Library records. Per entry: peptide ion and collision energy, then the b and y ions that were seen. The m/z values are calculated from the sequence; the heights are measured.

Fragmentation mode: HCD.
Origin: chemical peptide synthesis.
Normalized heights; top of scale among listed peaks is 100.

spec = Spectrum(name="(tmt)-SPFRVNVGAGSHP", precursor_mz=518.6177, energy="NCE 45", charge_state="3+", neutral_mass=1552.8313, moz=[116.071,253.130,317.202,359.216,408.750,414.255,465.772,515.306,543.817,561.323,579.335,607.846,651.362,717.424,1086.626,1214.684], relInt=[100,7,47,19,3,4,24,8,44,15,50,72,19,3,5,5], annotation=["y1","y2","b1","b4(2+)","b5(2+)","b2","b6(2+)","b7(2+)","b8(2+)","b3","b9(2+)","b10(2+)","b11(2+)","b4","b8","b10"])

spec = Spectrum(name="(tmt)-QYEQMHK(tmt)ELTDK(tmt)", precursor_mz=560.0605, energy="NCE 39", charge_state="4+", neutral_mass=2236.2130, moz=[358.229,376.276,443.603,468.588,491.303,511.603,521.292,523.750,529.969,549.297,592.350,596.371,621.322,627.338,650.335,664.901,702.379,705.434,730.421,766.900,778.393,794.450,834.477,909.434,1046.493], relInt=[45,100,18,43,39,58,59,21,3,14,88,95,5,7,80,74,5,33,24,6,84,5,35,48,5], annotation=["b1","y1","y7(3+)","b7(3+)","y2","b8(3+)","b2","b6(2+)","y9(3+)","b9(3+)","y3","y6(2+)","b11(3+)","y11(3+)","b3","y7(2+)","b7(2+)","y4","y8(2+)","b8(2+)","b4","y9(2+)","y5","b5","b6"])

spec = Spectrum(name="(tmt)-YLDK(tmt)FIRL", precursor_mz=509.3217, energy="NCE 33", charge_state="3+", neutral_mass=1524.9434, moz=[132.102,288.203,393.234,453.310,489.805,506.318,510.824,563.339,567.366,619.881,621.345], relInt=[6,6,8,100,52,8,9,78,17,60,57], annotation=["y1","y2","b1","y5(2+)","b4(2+)","b2","y6(2+)","b5(2+)","y7(2+)","b6(2+)","b3"])

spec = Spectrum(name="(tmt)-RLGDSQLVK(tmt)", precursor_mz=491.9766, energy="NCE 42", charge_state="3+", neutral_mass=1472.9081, moz=[193.639,278.692,336.206,376.276,379.722,386.271,443.751,475.344,500.293,549.827,556.377,588.428,671.404,758.436,803.519,886.494,999.578,1098.647], relInt=[8,4,100,98,15,6,38,71,14,5,2,21,14,7,7,9,3,1], annotation=["b1(2+)","b3(2+)","b4(2+)","y1","b5(2+)","b1","b6(2+)","y2","b7(2+)","b8(2+)","b3","y3","b4","b5","y5","b6","b7","b8"])

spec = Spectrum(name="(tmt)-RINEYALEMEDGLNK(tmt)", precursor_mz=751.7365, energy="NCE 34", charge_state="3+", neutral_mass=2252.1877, moz=[193.639,302.205,307.203,371.724,376.276,386.271,453.256,488.774,490.319,499.355,545.316,603.403,609.838,613.398,660.424,675.358,739.879,742.441,775.451,797.393,825.903,904.494,905.504,976.541,1035.534,1089.625,1164.577,1218.668,1277.661,1349.708,1478.751,1593.778,1650.799], relInt=[4,2,6,49,89,8,51,85,83,2,57,15,100,7,65,13,11,27,45,20,12,31,26,48,20,18,10,37,3,5,2,7,4], annotation=["b1(2+)","y3(2+)","b3(2+)","b4(2+)","y1","b1","b5(2+)","b6(2+)","y2","b2","b7(2+)","y3","b8(2+)","b3","y4","b9(2+)","b10(2+)","b4","y5","b11(2+)","b12(2+)","y6","b5","b6","y7","b7","y8","b8","y9","b9","b10","b11","b12"])

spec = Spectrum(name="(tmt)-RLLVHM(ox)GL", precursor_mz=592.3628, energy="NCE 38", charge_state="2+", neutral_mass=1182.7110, moz=[132.102,189.123,336.159,356.258,386.271,424.787,473.218,498.305,499.355,526.815,612.439,711.508,848.567], relInt=[6,6,10,6,12,100,9,10,4,5,17,31,15], annotation=["y1","y2","y3","b4(2+)","b1","b5(2+)","y4","b6(2+)","b2","b7(2+)","b3","b4","b5"])

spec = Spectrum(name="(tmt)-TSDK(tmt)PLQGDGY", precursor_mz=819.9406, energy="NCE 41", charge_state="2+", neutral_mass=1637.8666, moz=[182.081,239.103,331.218,418.250,494.297,533.277,539.210,550.839,614.869,643.379,700.893,729.404,749.346,890.535,987.588,1100.672,1106.604,1308.663], relInt=[5,4,13,9,9,100,3,14,12,4,19,2,7,4,1,2,8,2], annotation=["y1","y2","b1","b2","b5(2+)","b3","y5","b6(2+)","b7(2+)","b8(2+)","b9(2+)","b10(2+)","y7","b4","b5","b6","y8","y10"])

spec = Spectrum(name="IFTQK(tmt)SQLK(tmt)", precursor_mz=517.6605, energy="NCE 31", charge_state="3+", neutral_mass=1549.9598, moz=[261.160,376.276,489.360,531.358,595.387,617.418,645.911,704.450,719.445], relInt=[20,60,70,40,30,10,100,30,20], annotation=["b2","y1","y2","y5(2+)","y6(2+)","y3","y7(2+)","y4","y8(2+)"])

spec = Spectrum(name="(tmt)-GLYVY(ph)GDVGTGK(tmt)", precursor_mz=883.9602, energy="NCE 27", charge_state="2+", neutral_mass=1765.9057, moz=[287.192,376.276,400.276,433.297,534.345,563.339,591.366,662.407,690.435,862.483,905.437,962.459,1077.486,1105.513,1176.554,1204.581,1233.575,1334.623,1367.645,1391.645,1480.729], relInt=[18,26,68,23,11,57,43,39,100,34,25,6,75,25,16,29,5,4,34,7,7], annotation=["b1","y1","b2","y2","y3","b3","y4","b4","y5","y7","b5","b6","b7","y8","b8","y9","b9","b10","y10","b11","y11"])

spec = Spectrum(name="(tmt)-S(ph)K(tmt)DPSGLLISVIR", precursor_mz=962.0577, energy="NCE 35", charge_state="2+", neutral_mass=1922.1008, moz=[175.119,288.203,387.271,397.169,474.303,587.388,668.868,700.472,763.977,869.453,1054.662,1169.689], relInt=[17,4,2,3,4,3,2,2,8,6,100,2], annotation=["y1","y2","y3","b1","y4","y5","b8(2+)","y6","y12(2+)","b3","y10","y11"])

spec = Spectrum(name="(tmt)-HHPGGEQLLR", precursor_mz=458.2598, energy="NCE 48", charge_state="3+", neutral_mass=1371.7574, moz=[175.119,184.118,252.648,288.203,329.685,367.229,401.287,422.717,486.746,504.288,529.346,658.388,715.410,772.431,869.484], relInt=[43,2,3,7,1,100,5,3,1,18,11,2,7,34,7], annotation=["y1","b1(2+)","b2(2+)","y2","b4(2+)","b1","y3","b6(2+)","b7(2+)","b2","y4","y5","y6","y7","y8"])

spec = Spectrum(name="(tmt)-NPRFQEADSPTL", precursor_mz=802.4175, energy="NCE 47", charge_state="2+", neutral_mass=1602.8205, moz=[132.102,233.150,330.202,344.213,417.234,441.266,501.272,536.790,594.304,597.367,637.820,744.435,872.494,1001.537,1072.574,1187.601], relInt=[7,31,12,100,1,6,14,6,33,6,1,6,2,6,2,17], annotation=["y1","y2","y3","b1","y4","b2","b6(2+)","b7(2+)","b8(2+)","b3","b9(2+)","b4","b5","b6","b7","b8"])

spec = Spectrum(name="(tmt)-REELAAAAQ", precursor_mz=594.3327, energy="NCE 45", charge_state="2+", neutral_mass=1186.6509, moz=[147.076,218.114,379.224,386.271,414.742,450.261,485.780,515.314,644.357,757.441,828.478,899.515,970.552], relInt=[100,22,33,13,78,60,22,7,22,14,28,32,10], annotation=["y1","y2","b4(2+)","b1","b5(2+)","b6(2+)","b7(2+)","b2","b3","b4","b5","b6","b7"])